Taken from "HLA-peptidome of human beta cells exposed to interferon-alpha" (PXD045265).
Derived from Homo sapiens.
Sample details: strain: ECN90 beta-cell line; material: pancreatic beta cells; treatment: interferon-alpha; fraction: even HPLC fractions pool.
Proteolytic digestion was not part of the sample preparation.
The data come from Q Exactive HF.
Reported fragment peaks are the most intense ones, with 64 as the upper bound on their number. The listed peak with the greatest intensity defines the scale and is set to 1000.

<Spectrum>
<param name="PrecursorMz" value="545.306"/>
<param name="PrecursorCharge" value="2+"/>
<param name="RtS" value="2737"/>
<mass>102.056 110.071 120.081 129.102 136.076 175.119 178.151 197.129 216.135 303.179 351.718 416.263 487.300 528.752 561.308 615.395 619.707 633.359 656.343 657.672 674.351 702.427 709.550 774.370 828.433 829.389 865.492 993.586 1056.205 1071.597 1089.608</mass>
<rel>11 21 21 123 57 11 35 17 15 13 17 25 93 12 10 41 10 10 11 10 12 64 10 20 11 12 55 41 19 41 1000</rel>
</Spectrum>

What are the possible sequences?
(-17.03)-QLYSKAIQR 99%

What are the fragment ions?
m/z 1089.608: precursor
m/z 487.300: y4
m/z 702.427: y6
m/z 136.076: imm. Y
m/z 865.492: y7
m/z 615.395: y5
m/z 416.263: y3
m/z 351.718: y6^2
m/z 197.129: a2
m/z 303.179: y2
m/z 674.351: b6
m/z 175.119: y1
m/z 656.343: b6-18

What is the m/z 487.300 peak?
What appears at m/z 487.300 is y4, namely the last 4 residues (AIQR), charge 1+.